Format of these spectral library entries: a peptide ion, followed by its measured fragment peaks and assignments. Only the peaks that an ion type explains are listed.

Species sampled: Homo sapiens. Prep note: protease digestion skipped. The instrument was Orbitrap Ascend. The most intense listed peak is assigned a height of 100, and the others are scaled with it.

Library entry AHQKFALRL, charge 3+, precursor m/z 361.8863
120.08 100 F immonium
132.10 20 y1
169.09 42 b3^2+
209.10 52 b2
288.20 24 y2
309.17 25 a3
337.16 26 b3
401.29 38 y3
472.32 72 y4
619.40 35 y5
Chance of being right: 99%

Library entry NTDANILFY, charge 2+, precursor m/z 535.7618
120.08 100 F immonium
136.08 33 Y immonium
182.08 50 y1
200.14 4 int NI-CO
216.10 9 b2
228.13 5 int NI
299.17 3 int ANI
301.11 5 int DAN
329.15 59 y2
331.13 5 b3
385.14 4 b4-NH3
402.16 7 b4
414.20 5 int DANI
498.19 4 b5-H2O
499.18 8 b5-NH3
516.20 15 b5
611.28 12 b6-H2O
612.26 22 b6-NH3
629.29 41 b6
724.36 9 b7-H2O
725.34 23 b7-NH3
742.37 12 b7
872.42 16 b8-NH3
889.44 5 b8
Chance of being right: 99%

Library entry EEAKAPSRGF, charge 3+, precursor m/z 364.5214
120.08 5 F immonium
167.08 3 int PS-H2O
169.10 2 int AP
185.09 2 int PS
200.14 16 int AK
220.61 3 b4-H2O^2+
223.11 2 y2
231.10 7 a2
241.08 6 b2-H2O
271.18 2 int AKA
301.16 2 int SRG
379.21 3 y3
440.21 3 b4-H2O
463.74 2 b9^2+
466.24 51 y4
511.25 15 b5-H2O
545.28 10 y5-H2O
563.29 100 y5
616.32 4 y6-H2O
634.33 34 y6
762.42 7 y7
Chance of being right: 99%

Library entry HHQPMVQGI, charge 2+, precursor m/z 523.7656
110.07 7 H immonium
132.10 13 y1
189.12 17 y2
250.62 6 b4^2+
275.13 21 b2
299.17 24 y3-H2O
300.16 8 y3-NH3
317.18 14 y3
385.17 32 b3-H2O
399.22 4 y4-NH3
403.18 43 b3
603.28 6 a5
631.28 87 b5
644.35 7 y6
702.35 26 a6
713.32 9 b6-NH3
730.35 100 b6
858.41 75 b7
915.42 40 b8
Chance of being right: 99%

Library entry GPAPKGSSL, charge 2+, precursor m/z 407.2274
127.09 44 a2
132.10 9 y1
141.10 6 int PA-CO
155.08 24 b2
169.10 3 int PA
186.12 2 int KG
198.12 3 a3
201.12 2 y2-H2O
219.13 6 y2
226.12 13 b3
226.16 20 int PK
283.18 3 int PKG
297.19 4 int APK
354.21 2 int APKG
370.21 4 int PKGS
398.22 2 precursor-H2O^2+
457.24 8 int PKGSS
491.28 11 y5
508.29 1 b6
570.33 3 y6-H2O
577.31 3 b7-H2O
588.34 100 y6
595.32 8 b7
641.36 4 y7-H2O
654.36 2 a8
659.37 62 y7
664.34 10 b8-H2O
682.35 26 b8
756.43 14 y8
Chance of being right: 99%

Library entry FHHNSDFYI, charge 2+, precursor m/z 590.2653
110.07 4 H immonium
120.08 19 F immonium
132.10 8 y1
136.08 64 Y immonium
252.11 3 int HN
285.13 3 b2
295.17 22 y2
360.65 2 b6-H2O^2+
422.19 7 b3
434.68 2 b7-NH3^2+
454.17 10 int HNSD
536.23 3 b4
623.27 2 b5
738.29 48 b6
857.37 33 a7
867.35 8 b7-H2O
885.37 100 b7
1020.44 17 a8
1048.42 37 b8
Chance of being right: 99%